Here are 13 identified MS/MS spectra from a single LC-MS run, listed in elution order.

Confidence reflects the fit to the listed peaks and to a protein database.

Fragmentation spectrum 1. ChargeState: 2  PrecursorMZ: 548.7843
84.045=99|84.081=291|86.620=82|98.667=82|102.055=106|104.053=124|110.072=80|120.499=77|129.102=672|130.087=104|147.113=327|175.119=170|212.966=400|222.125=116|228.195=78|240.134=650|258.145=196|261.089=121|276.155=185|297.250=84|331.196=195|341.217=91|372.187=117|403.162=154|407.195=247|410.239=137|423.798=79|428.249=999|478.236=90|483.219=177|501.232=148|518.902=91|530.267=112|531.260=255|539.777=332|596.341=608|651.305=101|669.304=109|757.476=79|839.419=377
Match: EKNEPAPPSK
Conf.: 99%
Alternatives: none in contention
Calculated monoisotopic mass: 1095.5560 Da
Cleavages seen: 6 of 9
Peak assignments: 84.045 (immonium E-H2O) | 84.081 (immonium K-NH3) | 102.055 (a(1)) | 129.102 (y(1)-H2O) | 130.087 (y(1)-NH3) | 147.113 (y(1)) | 240.134 (b(2)-H2O) | 258.145 (b(2)) | 331.196 (y(3)) | 372.187 (b(3)) | 410.239 (y(4)-H2O) | 428.249 (y(4)) | 483.219 (b(4)-H2O) | 501.232 (b(4)) | 539.777 (parent-H2O++) | 596.341 (y(6)) | 651.305 (b(6)-H2O) | 839.419 (y(8))

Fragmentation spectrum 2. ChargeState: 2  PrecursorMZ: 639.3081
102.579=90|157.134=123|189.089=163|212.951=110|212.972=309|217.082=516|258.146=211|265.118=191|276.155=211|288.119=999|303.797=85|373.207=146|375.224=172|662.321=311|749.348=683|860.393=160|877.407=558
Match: SEAIQSSQSQGR
Conf.: 90%
Alternatives: none in contention
Calculated monoisotopic mass: 1276.6008 Da
Cleavages seen: 5 of 11
Peak assignments: 189.089 (a(2)) | 217.082 (b(2)) | 288.119 (b(3)) | 662.321 (y(6)) | 749.348 (y(7)) | 860.393 (y(8)-NH3) | 877.407 (y(8))

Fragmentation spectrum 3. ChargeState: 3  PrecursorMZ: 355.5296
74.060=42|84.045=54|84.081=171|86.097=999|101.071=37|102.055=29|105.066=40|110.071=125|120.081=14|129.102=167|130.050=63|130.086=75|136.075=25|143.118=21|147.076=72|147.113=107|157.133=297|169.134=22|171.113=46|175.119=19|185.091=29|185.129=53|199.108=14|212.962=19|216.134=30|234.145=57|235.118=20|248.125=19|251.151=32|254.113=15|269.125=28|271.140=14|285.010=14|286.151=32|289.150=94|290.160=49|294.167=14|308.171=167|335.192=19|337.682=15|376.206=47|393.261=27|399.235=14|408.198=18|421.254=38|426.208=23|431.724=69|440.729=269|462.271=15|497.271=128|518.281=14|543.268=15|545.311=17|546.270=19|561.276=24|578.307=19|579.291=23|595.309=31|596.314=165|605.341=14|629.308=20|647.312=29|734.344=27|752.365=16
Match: ALERPYTSK
Conf.: 99%
Alternatives: none in contention
Calculated monoisotopic mass: 1063.5662 Da
Cleavages seen: 7 of 8
Peak assignments: 74.060 (y(1)++) | 84.045 (immonium E-H2O) | 84.081 (immonium K-NH3) | 86.097 (immonium L/I) | 102.055 (immonium E) | 129.102 (y(1)-H2O) | 130.086 (y(1)-NH3) | 136.075 (immonium Y) | 147.113 (y(1)) | 157.133 (a(2)) | 185.129 (b(2)) | 216.134 (y(2)-H2O) | 234.145 (y(2)) | 286.151 (int(ER)) | 289.150 (y(5)-H2O++) | 335.192 (y(3)) | 376.206 (y(6)++) | 399.235 (int(LER)) | 431.724 (y(7)-H2O++) | 440.729 (y(7)++) | 497.271 (y(8)++) | 546.270 (int(ERPY)) | 595.309 (y(5))

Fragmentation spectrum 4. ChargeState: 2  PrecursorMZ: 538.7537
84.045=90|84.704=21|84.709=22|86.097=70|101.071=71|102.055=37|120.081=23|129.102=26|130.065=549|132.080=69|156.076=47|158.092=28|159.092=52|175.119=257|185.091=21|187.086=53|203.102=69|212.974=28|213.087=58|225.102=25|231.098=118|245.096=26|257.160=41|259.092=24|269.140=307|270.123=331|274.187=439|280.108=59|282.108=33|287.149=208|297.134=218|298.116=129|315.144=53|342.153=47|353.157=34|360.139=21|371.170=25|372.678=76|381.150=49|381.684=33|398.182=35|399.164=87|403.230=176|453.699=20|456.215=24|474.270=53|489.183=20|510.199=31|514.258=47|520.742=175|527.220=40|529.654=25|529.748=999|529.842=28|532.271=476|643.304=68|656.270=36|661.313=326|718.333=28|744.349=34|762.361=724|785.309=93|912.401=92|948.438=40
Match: QWTEEEVR
Conf.: 99%
Alternatives: none in contention
Calculated monoisotopic mass: 1075.4934 Da
Cleavages seen: 7 of 7
Peak assignments: 84.045 (immonium E-H2O) | 101.071 (a(1)) | 102.055 (immonium E) | 158.092 (y(1)-NH3) | 159.092 (immonium W) | 175.119 (y(1)) | 203.102 (int(TE-CO)) | 213.087 (int(TE-H2O)) | 231.098 (int(TE)) | 257.160 (y(2)-NH3) | 259.092 (int(EE)) | 274.187 (y(2)) | 287.149 (a(2)) | 297.134 (b(2)-H2O) | 298.116 (b(2)-NH3) | 315.144 (b(2)) | 360.139 (int(TEE)) | 372.678 (y(6)-H2O++) | 381.684 (y(6)++) | 398.182 (b(3)-H2O) | 399.164 (b(3)-NH3) | 403.230 (y(3)) | 489.183 (int(TEEE)) | 514.258 (y(4)-H2O) | 527.220 (b(4)-H2O) | 529.748 (parent-H2O++) | 532.271 (y(4)) | 643.304 (y(5)-H2O) | 656.270 (b(5)-H2O) | 661.313 (y(5)) | 744.349 (y(6)-H2O) | 762.361 (y(6)) | 785.309 (b(6)-H2O) | 948.438 (y(7))

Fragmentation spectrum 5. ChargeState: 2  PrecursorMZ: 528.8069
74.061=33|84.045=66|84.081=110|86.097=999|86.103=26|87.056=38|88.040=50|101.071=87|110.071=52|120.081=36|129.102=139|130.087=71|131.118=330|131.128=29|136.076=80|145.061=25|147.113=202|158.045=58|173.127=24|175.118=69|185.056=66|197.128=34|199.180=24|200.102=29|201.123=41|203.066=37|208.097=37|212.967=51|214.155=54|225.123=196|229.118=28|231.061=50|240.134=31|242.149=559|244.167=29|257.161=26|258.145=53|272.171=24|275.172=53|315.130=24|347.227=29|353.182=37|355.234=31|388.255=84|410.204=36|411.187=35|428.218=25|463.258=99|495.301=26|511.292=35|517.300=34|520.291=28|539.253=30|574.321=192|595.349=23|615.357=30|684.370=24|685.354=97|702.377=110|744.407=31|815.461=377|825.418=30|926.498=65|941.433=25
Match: LQLQGELQK
Conf.: 99%
Alternatives: none in contention
Calculated monoisotopic mass: 1055.5975 Da
Cleavages seen: 7 of 8
Peak assignments: 84.045 (immonium E-H2O) | 84.081 (immonium K-NH3) | 86.097 (immonium L/I) | 101.071 (immonium Q) | 129.102 (y(1)-H2O) | 130.087 (y(1)-NH3) | 147.113 (y(1)) | 214.155 (a(2)) | 225.123 (b(2)-NH3) | 242.149 (b(2)) | 257.161 (y(2)-H2O) | 258.145 (y(2)-NH3) | 275.172 (y(2)) | 315.130 (int(QGE)) | 355.234 (b(3)) | 388.255 (y(3)) | 463.258 (y(8)-H2O++) | 517.300 (y(4)) | 520.291 (parent-NH3++) | 574.321 (y(5)) | 684.370 (y(6)-H2O) | 685.354 (y(6)-NH3) | 702.377 (y(6)) | 815.461 (y(7)) | 926.498 (y(8)-NH3)

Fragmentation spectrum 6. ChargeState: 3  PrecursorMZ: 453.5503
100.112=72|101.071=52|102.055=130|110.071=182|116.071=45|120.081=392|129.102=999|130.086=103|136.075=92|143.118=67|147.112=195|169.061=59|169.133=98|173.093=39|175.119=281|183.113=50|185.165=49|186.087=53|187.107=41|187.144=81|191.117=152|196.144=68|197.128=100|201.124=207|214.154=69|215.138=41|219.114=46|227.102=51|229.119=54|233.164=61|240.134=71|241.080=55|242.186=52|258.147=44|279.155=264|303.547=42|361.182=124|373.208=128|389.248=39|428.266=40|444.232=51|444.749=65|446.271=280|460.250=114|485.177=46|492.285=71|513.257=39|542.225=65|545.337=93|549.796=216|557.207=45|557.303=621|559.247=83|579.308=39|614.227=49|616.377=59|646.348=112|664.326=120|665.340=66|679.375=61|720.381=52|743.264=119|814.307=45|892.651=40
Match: HSEMEEAVGTIR
Conf.: 99%
Alternatives: none in contention
Calculated monoisotopic mass: 1357.6296 Da
Cleavages seen: 7 of 11
Peak assignments: 102.055 (immonium E) | 110.071 (immonium H) | 175.119 (y(1)) | 373.208 (y(7)++) | 389.248 (y(3)) | 428.266 (y(4)-H2O) | 446.271 (y(4)) | 485.177 (b(4)) | 545.337 (y(5)) | 614.227 (b(5)) | 616.377 (y(6)) | 743.264 (b(6)) | 814.307 (b(7))
Probable co-eluting peptide: KEWDLKPVADR [z=3] - 258.147 (b(2)) | 361.182 (y(3)) | 460.250 (y(4)) | 557.303 (y(5)) | 559.247 (b(4))

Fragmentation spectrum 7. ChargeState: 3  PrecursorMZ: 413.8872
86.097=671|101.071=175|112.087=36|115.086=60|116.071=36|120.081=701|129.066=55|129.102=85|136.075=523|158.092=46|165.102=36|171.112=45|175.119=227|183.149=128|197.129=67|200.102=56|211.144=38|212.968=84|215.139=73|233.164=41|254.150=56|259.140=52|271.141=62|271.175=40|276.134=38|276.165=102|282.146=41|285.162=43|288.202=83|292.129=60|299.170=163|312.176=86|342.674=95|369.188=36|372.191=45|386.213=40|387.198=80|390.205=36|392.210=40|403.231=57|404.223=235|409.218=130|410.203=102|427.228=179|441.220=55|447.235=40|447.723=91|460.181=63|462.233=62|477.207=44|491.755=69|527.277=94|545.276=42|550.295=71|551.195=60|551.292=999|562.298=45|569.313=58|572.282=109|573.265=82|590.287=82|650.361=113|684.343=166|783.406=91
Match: QGIQYVFQTR
Conf.: 99%
Alternatives: none in contention
Calculated monoisotopic mass: 1238.6408 Da
Cleavages seen: 7 of 9
Peak assignments: 86.097 (immonium L/I) | 101.071 (a(1)) | 112.087 (immonium R-NH3) | 120.081 (immonium F) | 136.075 (immonium Y) | 158.092 (a(2)) | 171.112 (int(GI)) | 175.119 (y(1)) | 259.140 (y(2)-NH3) | 271.175 (a(3)) | 276.134 (int(FQ)) | 276.165 (y(2)) | 282.146 (b(3)-NH3) | 292.129 (int(QY)) | 299.170 (b(3)) | 386.213 (y(3)-H2O) | 387.198 (y(3)-NH3) | 404.223 (y(3)) | 409.218 (b(4)-H2O) | 410.203 (b(4)-NH3) | 427.228 (b(4)) | 462.233 (int(GIQY)) | 551.292 (y(4)) | 562.298 (a(5)) | 572.282 (b(5)-H2O) | 573.265 (b(5)-NH3) | 590.287 (b(5)) | 650.361 (y(5))
Probable co-eluting peptide: ELFPIAAQVDKEHR [z=4] - 312.176 (y(2)) | 441.220 (y(3)) | 569.313 (y(4)) | 684.343 (y(5)) | 783.406 (y(6))

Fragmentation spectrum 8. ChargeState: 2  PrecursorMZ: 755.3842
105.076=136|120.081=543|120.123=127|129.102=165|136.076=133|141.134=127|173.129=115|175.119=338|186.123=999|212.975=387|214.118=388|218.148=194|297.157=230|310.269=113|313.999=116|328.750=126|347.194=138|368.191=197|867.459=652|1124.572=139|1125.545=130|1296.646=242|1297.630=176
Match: NVTAEQPYFIEAK
Conf.: 90%
Alternatives: none in contention
Calculated monoisotopic mass: 1508.7511 Da
Cleavages seen: 5 of 12
Peak assignments: 120.081 (immonium F) | 129.102 (y(1)-H2O) | 136.076 (immonium Y) | 186.123 (a(2)) | 214.118 (b(2)) | 218.148 (y(2)) | 297.157 (b(3)-H2O) | 347.194 (y(3)) | 368.191 (b(4)-H2O) | 867.459 (y(7)) | 1124.572 (y(9)) | 1296.646 (y(11))

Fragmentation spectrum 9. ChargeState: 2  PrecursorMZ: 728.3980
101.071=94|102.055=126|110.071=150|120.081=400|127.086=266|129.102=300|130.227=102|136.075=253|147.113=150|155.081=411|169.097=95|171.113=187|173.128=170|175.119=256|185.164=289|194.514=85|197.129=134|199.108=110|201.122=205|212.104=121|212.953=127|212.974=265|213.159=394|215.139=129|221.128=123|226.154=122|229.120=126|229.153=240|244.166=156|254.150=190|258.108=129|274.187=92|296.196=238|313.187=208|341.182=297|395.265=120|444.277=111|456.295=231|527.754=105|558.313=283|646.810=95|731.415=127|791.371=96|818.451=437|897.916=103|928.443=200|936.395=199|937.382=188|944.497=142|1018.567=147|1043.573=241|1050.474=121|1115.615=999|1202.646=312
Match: GPVSPTVSFQPLAR
Conf.: 99%
Alternatives: none in contention
Calculated monoisotopic mass: 1454.7882 Da
Cleavages seen: 8 of 13
Peak assignments: 101.071 (immonium Q) | 120.081 (immonium F) | 127.086 (a(2)) | 155.081 (b(2)) | 171.113 (int(PT-CO)) | 173.128 (int(TV-CO)) | 175.119 (y(1)) | 197.129 (int(PV)) | 199.108 (int(PT)) | 201.122 (int(TV)) | 226.154 (a(3)) | 254.150 (b(3)) | 313.187 (a(4)) | 341.182 (b(4)) | 456.295 (y(4)) | 558.313 (y(10)++) | 731.415 (y(6)) | 818.451 (y(7)) | 1018.567 (y(9)) | 1115.615 (y(10)) | 1202.646 (y(11))

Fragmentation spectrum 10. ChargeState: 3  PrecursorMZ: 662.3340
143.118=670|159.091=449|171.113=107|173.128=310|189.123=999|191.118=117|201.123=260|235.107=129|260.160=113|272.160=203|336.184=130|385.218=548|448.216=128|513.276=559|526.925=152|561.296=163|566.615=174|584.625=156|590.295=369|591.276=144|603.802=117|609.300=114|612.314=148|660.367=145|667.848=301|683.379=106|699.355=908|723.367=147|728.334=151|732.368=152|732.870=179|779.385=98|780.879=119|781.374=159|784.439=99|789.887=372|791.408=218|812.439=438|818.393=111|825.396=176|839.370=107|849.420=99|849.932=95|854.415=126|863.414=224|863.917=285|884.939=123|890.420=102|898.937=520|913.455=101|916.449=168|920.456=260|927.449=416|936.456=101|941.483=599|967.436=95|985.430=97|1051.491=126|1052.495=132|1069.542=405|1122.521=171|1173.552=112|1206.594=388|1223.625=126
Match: RLDQWLEQHKEDFAGL
Conf.: 99%
Alternatives: none in contention
Calculated monoisotopic mass: 1983.9803 Da
Cleavages seen: 13 of 15
Peak assignments: 159.091 (immonium W) | 171.113 (y(2)-H2O) | 189.123 (y(2)) | 260.160 (y(3)) | 385.218 (b(3)) | 513.276 (b(4)) | 603.802 (b(9)++) | 667.848 (b(10)++) | 699.355 (b(5)) | 723.367 (b(11)-H2O++) | 732.368 (b(11)++) | 732.870 (b(11)++ 13C) | 779.385 (y(7)) | 780.879 (b(12)-H2O++) | 781.374 (b(12)-NH3++) | 784.439 (a(6)) | 789.887 (b(12)++) | 812.439 (b(6)) | 854.415 (b(13)-H2O++) | 863.414 (b(13)++) | 863.917 (b(13)++ 13C) | 890.420 (b(14)-NH3++) | 898.937 (b(14)++) | 916.449 (y(8)) | 927.449 (b(15)++) | 941.483 (b(7)) | 1069.542 (b(8)) | 1173.552 (y(10)) | 1206.594 (b(9))

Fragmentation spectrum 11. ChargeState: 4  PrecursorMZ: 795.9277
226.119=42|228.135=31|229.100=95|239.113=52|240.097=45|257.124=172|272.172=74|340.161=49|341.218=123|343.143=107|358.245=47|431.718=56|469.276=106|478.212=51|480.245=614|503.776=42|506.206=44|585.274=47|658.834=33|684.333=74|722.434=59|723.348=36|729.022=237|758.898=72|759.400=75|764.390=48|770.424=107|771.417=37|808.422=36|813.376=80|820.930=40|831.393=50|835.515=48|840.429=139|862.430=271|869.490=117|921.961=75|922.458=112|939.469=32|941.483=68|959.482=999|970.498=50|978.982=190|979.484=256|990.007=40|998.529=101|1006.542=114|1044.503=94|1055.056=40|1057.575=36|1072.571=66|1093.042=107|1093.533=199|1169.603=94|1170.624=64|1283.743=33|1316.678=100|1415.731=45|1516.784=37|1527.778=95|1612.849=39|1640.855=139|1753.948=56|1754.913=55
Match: LVQQPQNMSTFINRPALGILPPENFVEK
Conf.: 90%
Alternatives: none in contention
Calculated monoisotopic mass: 3179.6801 Da
Cleavages seen: 8 of 27
Peak assignments: 226.119 (int(QP)) | 228.135 (int(VQ)) | 257.124 (int(QQ)) | 340.161 (int(PQN)) | 341.218 (b(3)) | 431.718 (y(7)++) | 469.276 (b(4)) | 480.245 (y(8)++) | 684.333 (int(PPENFV)) | 862.430 (y(7)) | 939.469 (b(8)) | 959.482 (y(8)) | 990.007 (b(18)-NH3++) | 998.529 (b(18)++) | 1072.571 (y(9)) | 1754.913 (b(15))

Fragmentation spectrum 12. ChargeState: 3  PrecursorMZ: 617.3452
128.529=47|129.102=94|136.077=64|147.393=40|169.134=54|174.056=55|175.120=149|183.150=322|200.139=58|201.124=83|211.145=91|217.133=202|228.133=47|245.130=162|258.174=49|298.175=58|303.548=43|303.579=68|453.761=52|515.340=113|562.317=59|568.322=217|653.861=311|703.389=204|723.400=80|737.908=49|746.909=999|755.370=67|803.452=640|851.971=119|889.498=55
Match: FPLSVASIEYLDALRR
Conf.: 99%
Alternatives: none in contention
Calculated monoisotopic mass: 1849.0098 Da
Cleavages seen: 8 of 15
Peak assignments: 136.077 (immonium Y) | 175.120 (y(1)) | 183.150 (int(PL-CO)) | 201.124 (int(LS)) | 211.145 (int(PL)) | 217.133 (a(2)) | 245.130 (b(2)) | 258.174 (y(4)++) | 298.175 (int(PLS)) | 453.761 (y(7)++) | 515.340 (y(4)) | 568.322 (y(15)+++) | 653.861 (y(11)++) | 703.389 (y(12)++) | 737.908 (y(13)-H2O++) | 746.909 (y(13)++) | 803.452 (y(14)++) | 851.971 (y(15)++) | 889.498 (y(7)-NH3)

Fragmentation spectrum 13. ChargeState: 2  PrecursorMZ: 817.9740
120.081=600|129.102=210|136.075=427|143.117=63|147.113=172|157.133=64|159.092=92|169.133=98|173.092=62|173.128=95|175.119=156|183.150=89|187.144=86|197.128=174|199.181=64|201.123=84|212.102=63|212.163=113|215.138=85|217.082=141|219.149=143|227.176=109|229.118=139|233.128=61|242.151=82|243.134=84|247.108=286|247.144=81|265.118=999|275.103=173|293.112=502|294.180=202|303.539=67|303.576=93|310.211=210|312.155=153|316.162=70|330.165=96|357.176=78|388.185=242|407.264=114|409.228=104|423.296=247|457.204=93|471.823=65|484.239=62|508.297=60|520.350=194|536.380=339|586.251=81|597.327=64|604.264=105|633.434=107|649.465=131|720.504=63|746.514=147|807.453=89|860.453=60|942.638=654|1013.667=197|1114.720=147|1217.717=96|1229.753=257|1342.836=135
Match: EYLDTAPVLILIFK
Conf.: 99%
Alternatives: none in contention
Calculated monoisotopic mass: 1633.9331 Da
Cleavages seen: 12 of 13
Peak assignments: 120.081 (immonium F) | 129.102 (y(1)-H2O) | 136.075 (immonium Y) | 147.113 (y(1)) | 169.133 (int(PV-CO)) | 173.092 (int(TA)) | 197.128 (int(PV)) | 199.181 (int(LI-CO)) | 201.123 (int(LD-CO)) | 217.082 (int(DT)) | 227.176 (int(LI)) | 229.118 (int(LD)) | 265.118 (a(2)) | 275.103 (b(2)-H2O) | 293.112 (b(2)) | 294.180 (y(2)) | 310.211 (int(PVL)) | 312.155 (int(LDT-H2O)) | 330.165 (int(LDT)) | 388.185 (b(3)-H2O) | 407.264 (y(3)) | 423.296 (y(7)++) | 471.823 (y(8)++) | 520.350 (y(4)) | 536.380 (int(PVLIL)) | 604.264 (b(5)-H2O) | 633.434 (y(5)) | 649.465 (int(PVLILI)) | 746.514 (y(6)) | 942.638 (y(8)) | 1013.667 (y(9)) | 1114.720 (y(10)) | 1229.753 (y(11)) | 1342.836 (y(12))

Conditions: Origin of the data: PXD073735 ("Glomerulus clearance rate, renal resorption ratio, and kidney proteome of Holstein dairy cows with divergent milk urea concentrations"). In terms of species, the sample is from Bos taurus. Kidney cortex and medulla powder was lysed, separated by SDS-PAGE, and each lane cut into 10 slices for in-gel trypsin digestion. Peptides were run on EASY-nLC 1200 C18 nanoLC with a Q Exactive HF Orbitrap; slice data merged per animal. Sample details: strain: German Holstein; material: kidney cortex and medulla; medium: total mixed ration, 15% crude protein. Protein digestion was performed with trypsin. Data acquired on Q Exactive HF.